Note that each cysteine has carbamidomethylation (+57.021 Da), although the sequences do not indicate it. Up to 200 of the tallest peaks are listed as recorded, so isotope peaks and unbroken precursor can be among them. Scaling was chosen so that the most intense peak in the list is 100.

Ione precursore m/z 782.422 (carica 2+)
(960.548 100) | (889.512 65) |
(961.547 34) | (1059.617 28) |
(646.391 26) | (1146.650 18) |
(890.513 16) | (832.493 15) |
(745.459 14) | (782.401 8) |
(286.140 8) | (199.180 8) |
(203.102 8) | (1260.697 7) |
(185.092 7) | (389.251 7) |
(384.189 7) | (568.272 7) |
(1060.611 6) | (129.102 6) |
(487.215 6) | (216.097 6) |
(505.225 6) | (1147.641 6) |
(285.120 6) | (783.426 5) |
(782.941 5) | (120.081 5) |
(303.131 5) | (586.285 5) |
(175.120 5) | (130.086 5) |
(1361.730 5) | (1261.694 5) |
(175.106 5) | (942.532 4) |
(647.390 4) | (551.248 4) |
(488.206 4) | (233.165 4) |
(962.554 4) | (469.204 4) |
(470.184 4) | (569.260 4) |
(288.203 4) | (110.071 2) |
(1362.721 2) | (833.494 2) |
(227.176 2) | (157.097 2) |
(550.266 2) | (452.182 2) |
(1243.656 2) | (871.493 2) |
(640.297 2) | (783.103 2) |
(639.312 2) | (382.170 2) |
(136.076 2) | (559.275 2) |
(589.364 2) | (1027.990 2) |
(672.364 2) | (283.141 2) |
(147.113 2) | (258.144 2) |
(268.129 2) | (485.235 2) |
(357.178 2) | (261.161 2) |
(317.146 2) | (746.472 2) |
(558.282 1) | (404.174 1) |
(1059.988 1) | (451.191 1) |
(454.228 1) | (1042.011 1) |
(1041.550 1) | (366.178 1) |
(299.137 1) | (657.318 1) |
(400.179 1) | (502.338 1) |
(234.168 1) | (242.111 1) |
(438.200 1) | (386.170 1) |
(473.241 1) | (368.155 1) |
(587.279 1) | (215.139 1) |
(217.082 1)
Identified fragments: 175.120 y1 +R, 288.203 y2 +L, 389.251 y3 +T, 502.338 y4 +I, 589.364 y5 +S, 646.391 y6 +G, 745.459 y7 +V, 832.493 y8 +S, 889.512 y9 +G, 960.548 y10 +A, 1059.617 y11 +V, 1146.650 y12 +S, 1260.697 y13 +N, 1361.730 y14 +T, 203.102 b2 +TT, 505.225 b5 +TNS, 871.493 y9-18, 942.532 y10-18, 1243.656 y13-17, 672.364 y14-18^2+, 185.092 b2-18, 286.140 b3-18, 400.179 b4-18, 487.215 b5-18, 488.206 b5-17, 586.285 b6-18, 587.279 b6-17, 657.318 b7-18, 175.106 a2, 129.102 int VG-28, 157.097 int VG, 215.139 int IT, 216.097 int TN, 258.144 int SVA, 285.120 int TNS-18, 299.137 int TTN-18, 303.131 int TNS, 317.146 int TTN, 647.390 y6 M+1, 833.494 y8 M+1, 890.513 y9 M+1, 961.547 y10 M+1, 962.554 y10 M+2, 1060.611 y11 M+1, 1261.694 y13 M+1
Potential peptides:
  TTTNSVAGSVGSITLR (99%)
Elemental formula: C64H114N20O25
Calculated monoisotopic mass: 1562.8264 Da
Matched intensity: 78%
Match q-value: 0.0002
Protein match: Lipoprotein (FRAAL6527, Q0RBN4)
Location: 81-96
Precursor neutral mass: 1562.829 Da
Order taken from the database: none

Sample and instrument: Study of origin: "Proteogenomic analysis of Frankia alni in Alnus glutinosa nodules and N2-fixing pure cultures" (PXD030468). Derived from Frankia alni. Digestion: trypsin. The measurements were made on Q Exactive HF.